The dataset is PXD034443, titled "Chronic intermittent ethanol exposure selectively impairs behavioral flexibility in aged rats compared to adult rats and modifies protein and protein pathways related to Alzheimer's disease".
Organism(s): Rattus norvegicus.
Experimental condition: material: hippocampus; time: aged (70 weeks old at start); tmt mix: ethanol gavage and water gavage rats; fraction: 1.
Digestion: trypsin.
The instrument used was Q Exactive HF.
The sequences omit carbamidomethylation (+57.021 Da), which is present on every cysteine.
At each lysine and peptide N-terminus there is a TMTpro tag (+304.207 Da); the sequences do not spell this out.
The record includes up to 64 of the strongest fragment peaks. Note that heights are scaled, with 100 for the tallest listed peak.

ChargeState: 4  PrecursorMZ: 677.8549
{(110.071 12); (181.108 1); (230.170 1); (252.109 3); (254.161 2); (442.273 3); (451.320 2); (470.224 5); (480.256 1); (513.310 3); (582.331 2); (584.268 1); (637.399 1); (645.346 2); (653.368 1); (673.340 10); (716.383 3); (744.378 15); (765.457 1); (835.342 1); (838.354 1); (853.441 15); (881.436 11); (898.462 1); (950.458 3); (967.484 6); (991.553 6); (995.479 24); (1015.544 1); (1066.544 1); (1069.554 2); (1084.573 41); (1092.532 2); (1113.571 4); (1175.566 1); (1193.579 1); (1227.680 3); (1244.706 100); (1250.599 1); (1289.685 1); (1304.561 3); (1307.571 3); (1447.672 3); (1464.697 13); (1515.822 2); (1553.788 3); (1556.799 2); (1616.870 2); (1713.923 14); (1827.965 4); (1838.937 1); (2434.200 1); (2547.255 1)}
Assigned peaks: y1 +K at 451.32, y2 +W at 637.40, y3 +Q at 765.46, y5 +PE at 991.55, y7 +PR at 1244.71, y10 +GVD at 1515.82, y11 +T at 1616.87, y12 +P at 1713.92, y13 +N at 1827.97, b1 +H at 442.27, b2 +A at 513.31, b3 +C at 673.34, b4 +A at 744.38, b5 +H at 881.44, b6 +N at 995.48, b7 +P at 1092.53, b8 +T at 1193.58, b9 +G at 1250.60, b11 +VD at 1464.70, y7-NH3 at 1227.68, b8-H2O at 1175.57, b11-NH3 at 1447.67, a3 at 645.35, a4 at 716.38, a5 at 853.44, a6 at 967.48, int HN at 252.11, int PR at 254.16, int PTGVD at 470.22, int PRPE at 480.26, H immonium at 110.07
Leading candidate: HACAHNPTGVDPRPEQWK [99%]
Modified residues: only the fixed ones
Chemical formula: C106[13C]14H184N32[15N]4O33S
Error: +0.2 ppm
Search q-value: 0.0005
Source protein: Aspartate aminotransferase, mitochondrial (Got2, P00507)
Location: 210-227
Protein's organism: Rattus norvegicus
Measured neutral mass: 2707.390 Da
Termini: one end was not made by the enzyme
Order not fixed by the main ion series: V10-D11, P12-R13, P14-E15